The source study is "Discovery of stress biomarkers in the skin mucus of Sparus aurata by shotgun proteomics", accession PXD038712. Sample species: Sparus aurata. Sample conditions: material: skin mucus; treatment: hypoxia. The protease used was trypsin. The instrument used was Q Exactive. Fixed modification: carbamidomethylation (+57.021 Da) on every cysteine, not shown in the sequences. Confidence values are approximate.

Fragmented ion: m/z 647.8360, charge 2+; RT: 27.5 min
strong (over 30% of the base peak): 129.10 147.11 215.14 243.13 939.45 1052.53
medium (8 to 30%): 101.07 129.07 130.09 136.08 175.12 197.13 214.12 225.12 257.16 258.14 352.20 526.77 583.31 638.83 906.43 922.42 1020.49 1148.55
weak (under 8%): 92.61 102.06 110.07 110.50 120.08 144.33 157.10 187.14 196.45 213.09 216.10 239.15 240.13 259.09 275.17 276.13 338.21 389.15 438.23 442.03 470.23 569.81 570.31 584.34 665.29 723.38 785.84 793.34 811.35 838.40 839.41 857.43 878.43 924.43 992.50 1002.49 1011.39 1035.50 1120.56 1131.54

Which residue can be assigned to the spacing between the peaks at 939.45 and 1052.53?
The spacing of 113.08 matches leucine or isoleucine (L/I), whose residue mass is 113.08.

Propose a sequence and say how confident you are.
  EIITDREYQK (confidence 99%)

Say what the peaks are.
101.07 imm Q
102.06 a(1)+
129.10 y(1)-H2O+
130.09 y(1)-NH3+
136.08 imm Y
147.11 y(1)+
215.14 a(2)+
225.12 b(2)-H2O+
243.13 b(2)+
257.16 y(2)-H2O+
258.14 y(2)-NH3+
275.17 y(2)+
338.21 b(3)-H2O+
438.23 y(3)+
470.23 y(7)++
526.77 y(8)++
583.31 y(9)++
638.83 precursor-H2O++
723.38 y(5)+
838.40 y(6)+
839.41 b(7)-H2O+
857.43 b(7)+
922.42 y(7)-NH3+
939.45 y(7)+
992.50 a(8)+
1002.49 b(8)-H2O+
1020.49 b(8)+
1035.50 y(8)-NH3+
1052.53 y(8)+
1120.56 a(9)+
1148.55 b(9)+

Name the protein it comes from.
Uncharacterized LOC115587419 (LOC115587419, A0A671W5H9), residues 139 to 148.